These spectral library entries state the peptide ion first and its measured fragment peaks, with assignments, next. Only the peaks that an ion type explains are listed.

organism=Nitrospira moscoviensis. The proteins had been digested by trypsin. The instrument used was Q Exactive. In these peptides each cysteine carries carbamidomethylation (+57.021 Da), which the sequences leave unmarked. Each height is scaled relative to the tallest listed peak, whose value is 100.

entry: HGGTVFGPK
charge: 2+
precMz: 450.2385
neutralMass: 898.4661
mz: [70.066,84.081,110.071,120.080,129.102,147.112,155.081,167.092,195.087,226.154,244.165,301.186,448.251,452.225,705.385,762.405]
i: [28,20,100,11,14,8,4,7,12,6,15,18,8,4,4,16]
ann: ["imm(P)","imm(K-NH3)","imm(H)","imm(F)","y1-H2O+","y1+","internal GP","a2+","b2+","y2-H2O+","y2+","y3+","y4+","b5+","y7+","y8+"]
Confidence in the match: firm

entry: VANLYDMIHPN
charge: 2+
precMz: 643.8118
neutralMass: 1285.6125
mz: [104.053,110.071,136.075,143.117,171.112,186.087,200.138,213.086,228.133,230.112,235.118,251.149,279.096,285.154,299.169,349.160,367.170,370.242,382.187,391.195,392.179,398.238,410.136,480.253,497.214,611.287,726.319,889.379]
i: [6,100,20,57,73,30,62,6,20,64,17,7,6,88,10,29,39,15,12,7,6,8,14,8,28,7,24,25]
ann: ["imm(M)","imm(H)","imm(Y)","a2+","b2+","internal AN","internal NL-CO","y2-NH3+","internal NL","y2+","internal HP","internal IH","internal YD","b3+","internal ANL","y3-H2O+","y3+","a4+","internal MIH","internal NLY","internal LYD","b4+","internal YDM","y4+","internal DMIH","y5+","y6+","y7+"]
Confidence in the match: firm

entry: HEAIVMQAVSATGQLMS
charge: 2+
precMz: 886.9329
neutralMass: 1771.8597
mz: [159.076,186.087,217.135,237.088,245.130,267.107,287.133,299.169,320.134,338.144,440.718,451.229,490.252,524.765,550.299,619.807,681.333,809.400,880.431,979.491,1119.569,1423.687]
i: [31,52,41,23,38,81,72,29,35,59,71,60,33,22,100,25,33,57,94,79,21,23]
ann: ["internal SA","internal GQ","internal LM-CO","y2+","internal LM","b2+","internal TGQ","internal QAV","b3-H2O+","b3+","b8++","b4+","b9++","b10-H2O++","b5+","b12++","b6+","b7+","b8+","b9+","b11-H2O+","b14+"]
Confidence in the match: firm